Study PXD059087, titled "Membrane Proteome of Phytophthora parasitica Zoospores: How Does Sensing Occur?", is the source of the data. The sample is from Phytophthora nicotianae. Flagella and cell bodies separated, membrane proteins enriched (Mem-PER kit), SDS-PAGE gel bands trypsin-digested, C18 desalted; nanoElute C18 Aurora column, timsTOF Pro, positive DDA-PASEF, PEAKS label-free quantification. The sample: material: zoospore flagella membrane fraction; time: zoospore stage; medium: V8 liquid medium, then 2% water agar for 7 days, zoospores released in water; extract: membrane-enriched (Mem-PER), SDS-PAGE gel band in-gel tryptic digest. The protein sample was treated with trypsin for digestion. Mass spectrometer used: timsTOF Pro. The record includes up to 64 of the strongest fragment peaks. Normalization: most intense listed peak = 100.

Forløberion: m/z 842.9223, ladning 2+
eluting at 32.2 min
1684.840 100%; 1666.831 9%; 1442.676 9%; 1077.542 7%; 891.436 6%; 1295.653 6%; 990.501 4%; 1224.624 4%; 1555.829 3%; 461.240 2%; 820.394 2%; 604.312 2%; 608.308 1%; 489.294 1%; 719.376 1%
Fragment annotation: {"y3 +RWK": 489.294, "y4 +D": 604.312, "y6 +TD": 820.394, "y7 +A": 891.436, "y8 +V": 990.501, "y9 +S": 1077.542, "y10 +F": 1224.624, "y11 +A": 1295.653, "b4": 461.240, "b5 +F": 608.308, "parent": 1684.840}
Proposed peptides:
* EIFAFSVATDDRWK (confidence 99%)
Molecular formula: C78H113N19O23; Share of listed intensity explained: 86%; Measured neutral mass: 1683.830 Da